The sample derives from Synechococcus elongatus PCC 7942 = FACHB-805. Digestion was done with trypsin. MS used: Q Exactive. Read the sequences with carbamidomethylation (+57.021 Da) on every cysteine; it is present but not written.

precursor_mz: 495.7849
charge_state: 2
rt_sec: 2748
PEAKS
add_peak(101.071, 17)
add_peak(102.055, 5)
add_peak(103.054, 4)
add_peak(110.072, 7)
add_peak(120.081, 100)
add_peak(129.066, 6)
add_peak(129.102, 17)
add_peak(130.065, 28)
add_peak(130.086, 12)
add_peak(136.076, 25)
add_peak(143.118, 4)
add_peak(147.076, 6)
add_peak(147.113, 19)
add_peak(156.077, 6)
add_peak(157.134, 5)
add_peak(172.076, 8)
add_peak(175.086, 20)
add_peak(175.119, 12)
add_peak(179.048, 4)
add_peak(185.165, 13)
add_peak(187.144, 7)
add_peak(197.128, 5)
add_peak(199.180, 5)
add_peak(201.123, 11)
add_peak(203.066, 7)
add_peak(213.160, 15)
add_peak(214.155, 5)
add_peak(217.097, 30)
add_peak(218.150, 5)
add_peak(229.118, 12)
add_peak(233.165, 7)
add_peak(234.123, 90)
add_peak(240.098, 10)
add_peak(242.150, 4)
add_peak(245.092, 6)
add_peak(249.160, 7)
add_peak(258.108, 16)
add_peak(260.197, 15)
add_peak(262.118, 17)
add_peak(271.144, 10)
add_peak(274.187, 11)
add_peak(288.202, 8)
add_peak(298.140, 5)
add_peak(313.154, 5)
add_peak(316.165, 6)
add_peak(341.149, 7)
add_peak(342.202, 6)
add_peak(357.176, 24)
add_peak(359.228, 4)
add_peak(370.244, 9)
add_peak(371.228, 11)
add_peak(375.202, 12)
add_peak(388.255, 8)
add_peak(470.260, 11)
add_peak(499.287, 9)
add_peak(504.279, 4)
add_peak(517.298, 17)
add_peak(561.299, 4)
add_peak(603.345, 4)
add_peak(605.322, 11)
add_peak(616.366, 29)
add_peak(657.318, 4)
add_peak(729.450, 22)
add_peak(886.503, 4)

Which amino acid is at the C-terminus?
It is lysine (K).

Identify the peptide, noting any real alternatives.
NFLVEQIK (confidence 0.99)

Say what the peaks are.
147.113 is y1+, 260.197 is y2+, 388.255 is y3+, 517.298 is y4+, 616.366 is y5+, 729.450 is y6+, 262.118 is b2+, 375.202 is b3+, 129.102 is y1-H2O+, 130.086 is y1-NH3+, 370.244 is y3-H2O+, 371.228 is y3-NH3+, 499.287 is y4-H2O+, 245.092 is b2-NH3+, 234.123 is a2+, 185.165 is int LV-CO, 201.123 is int VE-CO, 213.160 is int LV, 214.155 is int QI-CO, 229.118 is int VE, 240.098 is int EQ-H2O, 242.150 is int QI, 258.108 is int EQ, 342.202 is int LVE, 357.176 is int VEQ, 470.260 is int LVEQ, 101.071 is imm(Q), 102.055 is imm(E), 120.081 is imm(F)

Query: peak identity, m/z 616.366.
The m/z 616.366 peak is y5+, meaning the last 5 residues (VEQIK), charge 1+.